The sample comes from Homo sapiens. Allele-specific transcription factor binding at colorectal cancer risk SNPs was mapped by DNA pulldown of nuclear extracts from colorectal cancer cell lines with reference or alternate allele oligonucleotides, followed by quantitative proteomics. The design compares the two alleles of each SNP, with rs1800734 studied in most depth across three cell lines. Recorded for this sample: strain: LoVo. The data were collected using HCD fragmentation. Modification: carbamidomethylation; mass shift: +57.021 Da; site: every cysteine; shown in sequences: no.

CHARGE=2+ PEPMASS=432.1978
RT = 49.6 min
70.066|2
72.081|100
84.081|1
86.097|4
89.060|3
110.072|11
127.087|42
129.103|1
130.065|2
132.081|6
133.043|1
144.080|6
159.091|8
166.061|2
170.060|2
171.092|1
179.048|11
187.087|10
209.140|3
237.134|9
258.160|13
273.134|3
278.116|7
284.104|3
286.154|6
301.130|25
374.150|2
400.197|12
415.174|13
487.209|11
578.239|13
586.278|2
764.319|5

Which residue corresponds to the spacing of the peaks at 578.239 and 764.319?
Subtraction gives 186.080, which matches the residue mass of tryptophan (W) (186.079).

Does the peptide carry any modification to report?
No, nothing to report.

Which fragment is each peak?
y1 +C 179.048, y2 +V 278.116, y3 +H 415.174, y4 +Y 578.239, y5 +W 764.319, b2 +VW 286.154, b4 +YH 586.278, a2 258.160, internal HV-CO 209.140, internal HV 237.134, internal YH-CO 273.134, internal YH 301.130, internal YHV 400.197, internal WYH 487.209, imm(V) 72.081, imm(H) 110.072, imm(C(cam)) 133.043, imm(W) 159.091

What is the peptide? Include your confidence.
VWYHVC 0.98